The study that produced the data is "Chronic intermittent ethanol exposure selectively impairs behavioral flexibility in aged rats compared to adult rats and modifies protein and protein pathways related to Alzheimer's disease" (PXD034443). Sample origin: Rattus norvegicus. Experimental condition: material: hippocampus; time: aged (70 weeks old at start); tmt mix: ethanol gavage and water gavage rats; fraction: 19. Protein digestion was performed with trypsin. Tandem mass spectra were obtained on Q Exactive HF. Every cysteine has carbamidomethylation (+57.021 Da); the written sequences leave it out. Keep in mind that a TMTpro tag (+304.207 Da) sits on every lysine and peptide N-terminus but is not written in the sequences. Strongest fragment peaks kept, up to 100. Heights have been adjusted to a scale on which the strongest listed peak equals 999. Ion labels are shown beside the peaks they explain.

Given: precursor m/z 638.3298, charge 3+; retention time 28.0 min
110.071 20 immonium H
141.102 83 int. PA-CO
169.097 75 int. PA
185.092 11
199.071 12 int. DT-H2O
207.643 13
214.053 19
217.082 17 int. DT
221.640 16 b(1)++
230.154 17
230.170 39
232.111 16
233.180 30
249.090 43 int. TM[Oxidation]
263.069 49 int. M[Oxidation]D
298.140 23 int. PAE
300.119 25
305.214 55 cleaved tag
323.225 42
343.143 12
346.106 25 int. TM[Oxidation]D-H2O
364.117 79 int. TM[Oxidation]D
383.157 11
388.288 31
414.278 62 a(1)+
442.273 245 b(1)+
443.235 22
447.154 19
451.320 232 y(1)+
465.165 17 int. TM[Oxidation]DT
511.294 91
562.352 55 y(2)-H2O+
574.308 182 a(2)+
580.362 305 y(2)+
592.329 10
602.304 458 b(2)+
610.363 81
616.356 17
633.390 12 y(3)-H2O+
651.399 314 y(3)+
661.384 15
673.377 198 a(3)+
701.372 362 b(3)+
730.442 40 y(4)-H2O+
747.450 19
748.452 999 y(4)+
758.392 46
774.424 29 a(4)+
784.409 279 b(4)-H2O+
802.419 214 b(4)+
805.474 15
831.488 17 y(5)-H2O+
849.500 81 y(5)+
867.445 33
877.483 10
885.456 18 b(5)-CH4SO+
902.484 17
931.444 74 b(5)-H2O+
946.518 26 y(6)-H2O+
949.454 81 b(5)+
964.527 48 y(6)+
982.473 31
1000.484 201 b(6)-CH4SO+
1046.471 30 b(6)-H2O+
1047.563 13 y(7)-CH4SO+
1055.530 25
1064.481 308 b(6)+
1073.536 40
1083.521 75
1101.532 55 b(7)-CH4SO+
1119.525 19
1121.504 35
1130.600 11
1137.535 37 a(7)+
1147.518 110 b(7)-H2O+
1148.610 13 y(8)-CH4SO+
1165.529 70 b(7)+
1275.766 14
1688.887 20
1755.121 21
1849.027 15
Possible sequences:
1) HCVTM[Oxidation]DTPAEK (prob. 99%)
Mods: oxidation on M5 | Monoisotopic mass: 1911.9680 Da | Mass error: -0.2 ppm | Bonds covered: 10 of 10 | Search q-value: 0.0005 | From protein: Leucine-rich PPR motif-containing protein, mitochondrial (Lrpprc, Q5SGE0)